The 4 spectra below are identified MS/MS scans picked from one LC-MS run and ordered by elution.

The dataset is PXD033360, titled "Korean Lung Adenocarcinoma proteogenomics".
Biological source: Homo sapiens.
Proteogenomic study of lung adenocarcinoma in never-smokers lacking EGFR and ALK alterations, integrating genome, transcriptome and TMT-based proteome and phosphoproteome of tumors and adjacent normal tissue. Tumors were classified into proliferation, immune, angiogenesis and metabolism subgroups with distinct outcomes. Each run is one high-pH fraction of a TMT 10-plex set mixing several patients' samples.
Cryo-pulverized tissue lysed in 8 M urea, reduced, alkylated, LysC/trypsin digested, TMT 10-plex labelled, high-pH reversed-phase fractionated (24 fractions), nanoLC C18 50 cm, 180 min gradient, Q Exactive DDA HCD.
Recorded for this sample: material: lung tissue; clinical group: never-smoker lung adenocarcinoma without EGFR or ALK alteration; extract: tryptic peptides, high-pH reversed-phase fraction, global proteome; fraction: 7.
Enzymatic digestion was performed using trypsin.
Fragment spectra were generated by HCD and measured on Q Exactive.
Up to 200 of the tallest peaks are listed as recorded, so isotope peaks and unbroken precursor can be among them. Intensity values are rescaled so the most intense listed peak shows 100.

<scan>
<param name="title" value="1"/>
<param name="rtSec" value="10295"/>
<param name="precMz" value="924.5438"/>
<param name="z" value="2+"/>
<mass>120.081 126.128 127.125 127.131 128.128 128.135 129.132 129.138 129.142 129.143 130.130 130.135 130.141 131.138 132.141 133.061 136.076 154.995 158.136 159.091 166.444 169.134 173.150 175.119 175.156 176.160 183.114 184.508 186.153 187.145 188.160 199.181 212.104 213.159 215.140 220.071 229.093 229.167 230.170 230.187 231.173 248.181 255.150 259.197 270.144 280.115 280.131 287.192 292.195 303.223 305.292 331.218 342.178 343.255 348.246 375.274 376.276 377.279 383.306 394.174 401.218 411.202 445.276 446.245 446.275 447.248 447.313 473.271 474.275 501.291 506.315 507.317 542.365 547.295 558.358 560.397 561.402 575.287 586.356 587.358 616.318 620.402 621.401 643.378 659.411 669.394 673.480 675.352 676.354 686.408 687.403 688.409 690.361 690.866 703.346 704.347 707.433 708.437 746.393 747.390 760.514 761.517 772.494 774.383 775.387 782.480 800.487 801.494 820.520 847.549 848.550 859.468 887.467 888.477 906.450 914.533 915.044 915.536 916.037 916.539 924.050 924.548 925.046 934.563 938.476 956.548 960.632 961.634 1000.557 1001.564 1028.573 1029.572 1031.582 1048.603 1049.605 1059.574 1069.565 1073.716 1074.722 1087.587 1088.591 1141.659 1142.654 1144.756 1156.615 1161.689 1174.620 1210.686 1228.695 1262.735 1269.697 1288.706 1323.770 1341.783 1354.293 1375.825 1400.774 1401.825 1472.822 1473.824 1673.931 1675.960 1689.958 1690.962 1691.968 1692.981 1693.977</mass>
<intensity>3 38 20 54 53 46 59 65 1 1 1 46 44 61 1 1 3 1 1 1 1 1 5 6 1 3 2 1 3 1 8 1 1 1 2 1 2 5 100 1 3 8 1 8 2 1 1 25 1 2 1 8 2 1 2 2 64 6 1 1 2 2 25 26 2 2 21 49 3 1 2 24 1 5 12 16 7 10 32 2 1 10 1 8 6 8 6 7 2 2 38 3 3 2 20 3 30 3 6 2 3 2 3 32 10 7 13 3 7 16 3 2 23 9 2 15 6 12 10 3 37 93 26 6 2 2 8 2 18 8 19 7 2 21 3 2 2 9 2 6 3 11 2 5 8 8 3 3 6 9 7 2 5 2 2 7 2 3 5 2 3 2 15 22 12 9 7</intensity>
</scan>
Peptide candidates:
* (+229.16)-GWLTINNISLMK(+229.16): secure
Annotated peaks:
376.276,y1
507.317,y2
620.402,y3
707.433,y4
820.520,y5
934.563,y6
1048.603,y7
1161.689,y8
1262.735,y9
1375.825,y10
287.192,b1
473.271,b2
586.356,b3
687.403,b4
800.487,b5
914.533,b6
1028.573,b7
1141.659,b8
1228.695,b9
1341.783,b10
1472.822,b11
1031.582,y7-NH3
669.394,b4-H2O
782.480,b5-H2O
1210.686,b9-H2O
1323.770,b10-H2O
259.197,a1
445.276,a2
558.358,a3
659.411,a4
772.494,a5
924.548,precursor^2
187.145,int(LT-CO)
215.140,int(LT)
229.093,int(NN)
342.178,int(INN)
401.218,int(WLT)
159.091,immonium W
230.170,intact tag
126.128,tag reporter
127.125,tag reporter
127.131,tag reporter
128.128,tag reporter
128.135,tag reporter
129.132,tag reporter
129.138,tag reporter
129.142,tag reporter
129.143,tag reporter
130.130,tag reporter
130.135,tag reporter
130.141,tag reporter
131.138,tag reporter
132.141,tag reporter 13C
231.173,intact tag 13C
377.279,y1 13C
446.275,a2 13C
474.275,b2 13C
587.358,b3 13C
621.401,y3 13C
688.409,b4 13C
708.437,y4 13C
801.494,b5 13C
915.536,b6 13C
916.539,b6 13C2
925.046,precursor^2 13C
1029.572,b7 13C
1049.605,y7 13C
1142.654,b8 13C
1473.824,b11 13C

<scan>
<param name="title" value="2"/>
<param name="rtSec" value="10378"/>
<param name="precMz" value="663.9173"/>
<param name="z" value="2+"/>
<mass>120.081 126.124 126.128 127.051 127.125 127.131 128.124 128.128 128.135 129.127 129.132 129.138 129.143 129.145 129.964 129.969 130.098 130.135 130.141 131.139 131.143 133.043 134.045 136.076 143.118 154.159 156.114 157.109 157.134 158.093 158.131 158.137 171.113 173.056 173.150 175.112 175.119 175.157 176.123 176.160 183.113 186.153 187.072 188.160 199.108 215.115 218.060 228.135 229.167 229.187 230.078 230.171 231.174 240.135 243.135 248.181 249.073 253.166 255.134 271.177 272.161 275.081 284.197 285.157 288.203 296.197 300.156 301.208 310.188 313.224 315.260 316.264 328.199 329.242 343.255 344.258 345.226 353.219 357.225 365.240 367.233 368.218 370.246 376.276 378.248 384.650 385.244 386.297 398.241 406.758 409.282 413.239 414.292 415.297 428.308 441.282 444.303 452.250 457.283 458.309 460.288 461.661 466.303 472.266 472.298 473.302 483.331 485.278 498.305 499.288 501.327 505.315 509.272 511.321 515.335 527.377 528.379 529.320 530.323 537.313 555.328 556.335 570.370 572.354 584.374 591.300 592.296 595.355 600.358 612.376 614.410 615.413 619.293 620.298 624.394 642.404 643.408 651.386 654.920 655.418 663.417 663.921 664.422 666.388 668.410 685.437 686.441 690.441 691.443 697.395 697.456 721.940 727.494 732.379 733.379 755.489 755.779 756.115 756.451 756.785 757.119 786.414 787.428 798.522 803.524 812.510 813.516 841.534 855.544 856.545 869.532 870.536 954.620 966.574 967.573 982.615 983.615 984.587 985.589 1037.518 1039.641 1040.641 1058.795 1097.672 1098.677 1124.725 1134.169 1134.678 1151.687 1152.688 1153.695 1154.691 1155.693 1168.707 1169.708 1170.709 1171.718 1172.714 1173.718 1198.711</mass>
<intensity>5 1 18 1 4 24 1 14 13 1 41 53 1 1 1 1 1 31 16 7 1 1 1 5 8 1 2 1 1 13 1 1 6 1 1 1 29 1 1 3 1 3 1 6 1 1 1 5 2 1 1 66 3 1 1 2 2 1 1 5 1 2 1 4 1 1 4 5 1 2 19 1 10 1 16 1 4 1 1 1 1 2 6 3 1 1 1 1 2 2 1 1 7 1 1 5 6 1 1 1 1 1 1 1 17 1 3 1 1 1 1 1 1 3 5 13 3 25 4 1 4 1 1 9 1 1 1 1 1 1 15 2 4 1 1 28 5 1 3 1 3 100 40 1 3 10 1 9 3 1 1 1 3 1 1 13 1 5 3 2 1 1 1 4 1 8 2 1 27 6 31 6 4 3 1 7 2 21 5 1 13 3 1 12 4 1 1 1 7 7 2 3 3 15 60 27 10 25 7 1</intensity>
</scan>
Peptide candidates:
* (+229.16)-LEGILGGLGLR: secure
Annotated peaks:
175.119,y1
288.203,y2
345.226,y3
458.309,y4
515.335,y5
572.354,y6
685.437,y7
798.522,y8
855.544,y9
984.587,y10
343.255,b1
472.298,b2
529.320,b3
642.404,b4
755.489,b5
812.510,b6
869.532,b7
982.615,b8
1039.641,b9
157.109,y1-H2O
158.093,y1-NH3
271.177,y2-NH3
328.199,y3-NH3
441.282,y4-NH3
498.305,y5-NH3
555.328,y6-NH3
668.410,y7-NH3
966.574,y10-H2O
624.394,b4-H2O
315.260,a1
444.303,a2
501.327,a3
614.410,a4
727.494,a5
841.534,a7
954.620,a8
654.920,precursor-H2O^2
663.921,precursor^2
143.118,int(GI-CO)
171.113,int(GI)
187.072,int(EG)
228.135,int(LGG)
284.197,int(GIL)
285.157,int(GGLG)
300.156,int(EGI)
413.239,int(EGIL)
230.171,intact tag
126.124,tag reporter
126.128,tag reporter
127.125,tag reporter
127.131,tag reporter
128.124,tag reporter
128.128,tag reporter
128.135,tag reporter
129.127,tag reporter
129.132,tag reporter
129.138,tag reporter
129.143,tag reporter
129.145,tag reporter
130.135,tag reporter
130.141,tag reporter
131.139,tag reporter
131.143,tag reporter
176.123,y1 13C
231.174,intact tag 13C
316.264,a1 13C
344.258,b1 13C
473.302,b2 13C
530.323,b3 13C
556.335,y6-NH3 13C
615.413,a4 13C
643.408,b4 13C
655.418,precursor-H2O^2 13C
664.422,precursor^2 13C
686.441,y7 13C
813.516,b6 13C
856.545,y9 13C
870.536,b7 13C
967.573,y10-H2O 13C
983.615,b8 13C
985.589,y10 13C
1040.641,b9 13C

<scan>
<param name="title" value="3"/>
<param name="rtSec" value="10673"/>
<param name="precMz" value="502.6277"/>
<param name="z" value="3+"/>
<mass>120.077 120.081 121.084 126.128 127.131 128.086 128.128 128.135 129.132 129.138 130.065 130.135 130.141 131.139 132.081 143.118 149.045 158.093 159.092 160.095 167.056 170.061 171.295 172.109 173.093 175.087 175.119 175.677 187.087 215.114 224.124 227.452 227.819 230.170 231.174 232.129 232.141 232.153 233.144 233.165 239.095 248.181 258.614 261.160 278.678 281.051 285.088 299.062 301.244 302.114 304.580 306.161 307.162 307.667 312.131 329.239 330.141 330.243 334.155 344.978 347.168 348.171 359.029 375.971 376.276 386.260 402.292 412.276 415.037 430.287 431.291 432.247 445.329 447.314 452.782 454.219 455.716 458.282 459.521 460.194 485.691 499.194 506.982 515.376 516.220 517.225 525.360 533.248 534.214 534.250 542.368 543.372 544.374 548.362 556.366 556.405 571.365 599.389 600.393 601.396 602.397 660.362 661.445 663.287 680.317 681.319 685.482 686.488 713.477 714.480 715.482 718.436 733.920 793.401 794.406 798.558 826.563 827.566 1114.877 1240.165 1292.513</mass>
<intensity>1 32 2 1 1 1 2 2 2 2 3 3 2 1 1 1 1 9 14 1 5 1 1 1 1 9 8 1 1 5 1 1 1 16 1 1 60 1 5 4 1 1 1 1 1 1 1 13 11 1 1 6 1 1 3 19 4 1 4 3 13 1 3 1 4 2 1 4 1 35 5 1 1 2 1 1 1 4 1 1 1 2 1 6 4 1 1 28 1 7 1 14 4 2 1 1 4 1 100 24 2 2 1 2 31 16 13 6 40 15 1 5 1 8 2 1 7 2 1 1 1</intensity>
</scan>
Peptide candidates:
* (+229.16)-VTIGLLFWDGR: secure
Annotated peaks:
175.119,y1
232.141,y2
347.168,y3
533.248,y4
680.317,y5
793.401,y6
329.239,b1
430.287,b2
543.372,b3
600.393,b4
713.477,b5
826.563,b6
158.093,y1-NH3
215.114,y2-NH3
330.141,y3-NH3
516.220,y4-NH3
258.614,y4-NH3^2
663.287,y5-NH3
412.276,b2-H2O
525.360,b3-H2O
301.244,a1
402.292,a2
515.376,a3
685.482,a5
233.165,int(LF-CO)
261.160,int(LF)
302.114,int(WD)
306.161,int(FW-CO)
334.155,int(FW)
120.081,immonium F
159.092,immonium W
230.170,intact tag
126.128,tag reporter
127.131,tag reporter
128.128,tag reporter
128.135,tag reporter
129.132,tag reporter
129.138,tag reporter
130.135,tag reporter
130.141,tag reporter
131.139,tag reporter
121.084,immonium F 13C
160.095,immonium W 13C
231.174,intact tag 13C
233.144,y2 13C
307.162,int(FW-CO) 13C
330.243,b1 13C
348.171,y3 13C
431.291,b2 13C
517.225,y4-NH3 13C
534.250,y4 13C
544.374,b3 13C
601.396,b4 13C
602.397,b4 13C2
681.319,y5 13C
686.488,a5 13C
714.480,b5 13C
715.482,b5 13C2
794.406,y6 13C
827.566,b6 13C

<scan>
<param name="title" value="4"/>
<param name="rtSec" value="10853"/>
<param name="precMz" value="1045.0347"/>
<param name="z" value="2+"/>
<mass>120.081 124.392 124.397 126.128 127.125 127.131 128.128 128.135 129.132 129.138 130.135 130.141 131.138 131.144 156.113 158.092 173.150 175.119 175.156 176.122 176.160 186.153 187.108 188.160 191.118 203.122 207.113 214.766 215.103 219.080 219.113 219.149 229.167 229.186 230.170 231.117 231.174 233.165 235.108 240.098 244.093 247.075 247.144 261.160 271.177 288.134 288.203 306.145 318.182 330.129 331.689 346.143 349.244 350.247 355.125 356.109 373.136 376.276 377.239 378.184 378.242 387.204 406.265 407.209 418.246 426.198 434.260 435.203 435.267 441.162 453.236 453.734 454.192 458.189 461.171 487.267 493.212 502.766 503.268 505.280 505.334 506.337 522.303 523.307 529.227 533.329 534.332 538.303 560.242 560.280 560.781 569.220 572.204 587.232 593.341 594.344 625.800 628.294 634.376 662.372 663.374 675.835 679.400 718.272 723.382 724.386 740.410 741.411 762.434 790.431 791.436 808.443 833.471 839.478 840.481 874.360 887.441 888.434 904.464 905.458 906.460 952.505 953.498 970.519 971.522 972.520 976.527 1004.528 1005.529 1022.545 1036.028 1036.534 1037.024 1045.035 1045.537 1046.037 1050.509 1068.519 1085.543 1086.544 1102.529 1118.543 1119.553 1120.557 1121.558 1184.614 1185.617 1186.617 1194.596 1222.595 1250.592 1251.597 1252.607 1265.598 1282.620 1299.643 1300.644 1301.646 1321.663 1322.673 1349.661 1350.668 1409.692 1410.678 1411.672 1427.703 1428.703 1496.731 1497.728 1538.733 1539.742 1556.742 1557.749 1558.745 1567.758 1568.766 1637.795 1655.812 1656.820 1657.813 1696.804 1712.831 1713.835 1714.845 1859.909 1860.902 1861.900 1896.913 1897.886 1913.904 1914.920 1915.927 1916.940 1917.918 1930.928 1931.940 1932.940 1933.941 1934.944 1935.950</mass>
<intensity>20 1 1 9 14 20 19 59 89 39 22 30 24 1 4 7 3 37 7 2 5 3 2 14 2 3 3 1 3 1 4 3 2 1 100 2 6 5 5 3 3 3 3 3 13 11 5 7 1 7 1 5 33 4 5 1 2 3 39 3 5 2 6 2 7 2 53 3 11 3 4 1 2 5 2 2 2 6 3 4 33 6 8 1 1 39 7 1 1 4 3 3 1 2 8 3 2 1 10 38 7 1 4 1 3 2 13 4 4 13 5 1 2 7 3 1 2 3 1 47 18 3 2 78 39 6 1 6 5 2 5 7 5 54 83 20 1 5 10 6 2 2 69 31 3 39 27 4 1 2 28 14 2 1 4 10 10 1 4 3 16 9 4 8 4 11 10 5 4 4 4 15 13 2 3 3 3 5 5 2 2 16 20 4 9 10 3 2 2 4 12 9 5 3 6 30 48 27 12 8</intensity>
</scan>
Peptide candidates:
* (+229.16)-FGVEQDVDMVFASFIR: secure
Annotated peaks:
175.119,y1
288.203,y2
522.303,y4
593.341,y5
740.410,y6
839.478,y7
970.519,y8
1085.543,y9
1184.614,y10
1299.643,y11
1427.703,y12
1556.742,y13
1655.812,y14
1712.831,y15
377.239,b1
434.260,b2
533.329,b3
662.372,b4
790.431,b5
905.458,b6
1004.528,b7
1119.553,b8
1250.592,b9
1349.661,b10
1496.731,b11
1567.758,b12
158.092,y1-NH3
271.177,y2-NH3
418.246,y3-NH3
505.280,y4-NH3
723.382,y6-NH3
952.505,y8-H2O
1068.519,y9-NH3
1282.620,y11-NH3
1409.692,y12-H2O
1410.678,y12-NH3
1538.733,y13-H2O
887.441,b6-H2O
888.434,b6-NH3
1102.529,b8-NH3
349.244,a1
406.265,a2
505.334,a3
634.376,a4
762.434,a5
976.527,a7
1222.595,a9
1321.663,a10
1036.028,precursor-H2O^2
1045.035,precursor^2
187.108,int(DV-CO)
191.118,int(FA-CO)
203.122,int(MV-CO)
207.113,int(SF-CO)
215.103,int(DV)
219.080,int(DM-CO)
219.113,int(FA)
219.149,int(VF-CO)
231.117,int(MV)
233.165,int(FI-CO)
235.108,int(SF)
244.093,int(QD)
247.075,int(DM)
247.144,int(VF)
261.160,int(FI)
288.134,int(FAS-H2O)
306.145,int(FAS)
318.182,int(VFA)
330.129,int(DVD)
346.143,int(VDM)
355.125,int(EQD-H2O)
373.136,int(EQD)
378.184,int(MVF)
458.189,int(QDVD)
461.171,int(DVDM)
493.212,int(DMVF)
120.081,immonium F
230.170,intact tag
126.128,tag reporter
127.125,tag reporter
127.131,tag reporter
128.128,tag reporter
128.135,tag reporter
129.132,tag reporter
129.138,tag reporter
130.135,tag reporter
130.141,tag reporter
131.138,tag reporter
131.144,tag reporter
176.122,y1 13C
231.174,intact tag 13C
350.247,a1 13C
378.242,b1 13C
435.267,b2 13C
506.337,a3 13C
523.307,y4 13C
534.332,b3 13C
594.344,y5 13C
663.374,b4 13C
724.386,y6-NH3 13C
741.411,y6 13C
791.436,b5 13C
840.481,y7 13C
906.460,b6 13C
971.522,y8 13C
972.520,y8 13C2
1005.529,b7 13C
1036.534,precursor-H2O^2 13C
1045.537,precursor^2 13C
1046.037,precursor^2 13C2
1086.544,y9 13C
1120.557,b8 13C
1121.558,b8 13C2
1185.617,y10 13C
1186.617,y10 13C2
1251.597,b9 13C
1252.607,b9 13C2
1300.644,y11 13C
1301.646,y11 13C2
1322.673,a10 13C
1350.668,b10 13C
1411.672,y12-NH3 13C
1428.703,y12 13C
1497.728,b11 13C
1539.742,y13-H2O 13C
1557.749,y13 13C
1558.745,y13 13C2
1568.766,b12 13C
1656.820,y14 13C
1657.813,y14 13C2
1713.835,y15 13C
1714.845,y15 13C2